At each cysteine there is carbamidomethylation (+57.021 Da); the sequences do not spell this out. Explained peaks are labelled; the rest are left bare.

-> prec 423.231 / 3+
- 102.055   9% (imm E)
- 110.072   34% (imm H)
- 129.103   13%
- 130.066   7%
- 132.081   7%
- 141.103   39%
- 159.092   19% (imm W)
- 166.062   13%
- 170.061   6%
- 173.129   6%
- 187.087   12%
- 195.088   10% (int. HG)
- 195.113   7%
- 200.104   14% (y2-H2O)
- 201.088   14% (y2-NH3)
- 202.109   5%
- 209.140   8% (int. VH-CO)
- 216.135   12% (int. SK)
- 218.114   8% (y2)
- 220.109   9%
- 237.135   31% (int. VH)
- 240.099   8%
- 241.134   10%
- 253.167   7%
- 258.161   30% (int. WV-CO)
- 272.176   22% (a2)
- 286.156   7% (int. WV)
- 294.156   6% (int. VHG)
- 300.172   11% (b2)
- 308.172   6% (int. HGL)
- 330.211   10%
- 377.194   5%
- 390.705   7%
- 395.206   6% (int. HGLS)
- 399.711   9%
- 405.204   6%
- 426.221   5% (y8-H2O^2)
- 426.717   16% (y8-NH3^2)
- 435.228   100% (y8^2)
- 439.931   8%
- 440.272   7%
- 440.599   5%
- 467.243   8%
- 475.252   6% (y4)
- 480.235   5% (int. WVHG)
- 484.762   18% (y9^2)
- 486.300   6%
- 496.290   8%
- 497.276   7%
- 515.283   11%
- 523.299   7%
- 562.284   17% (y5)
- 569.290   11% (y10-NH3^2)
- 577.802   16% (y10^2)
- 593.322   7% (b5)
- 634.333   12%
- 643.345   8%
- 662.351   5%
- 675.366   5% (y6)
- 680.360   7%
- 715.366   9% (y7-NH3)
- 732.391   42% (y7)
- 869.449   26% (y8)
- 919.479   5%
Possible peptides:
1. LWVHGLSKEQA (99%)
Mods: none; Theoretical neutral mass: 1266.6721 Da; Protein: Semenogelin-2 (SEMG2, Q02383); Taxon: Homo sapiens; Observed mass: 1266.671 Da; Order not fixed by the main ion series: K8-E9, Q10-A11

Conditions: Material from Homo sapiens was analysed. Conditions of this sample: material: sperm; extract: acid-extracted protamines, gel bands of protamine 1 and 2. The digestion used trypsin. Instrument of acquisition: Orbitrap Fusion Lumos.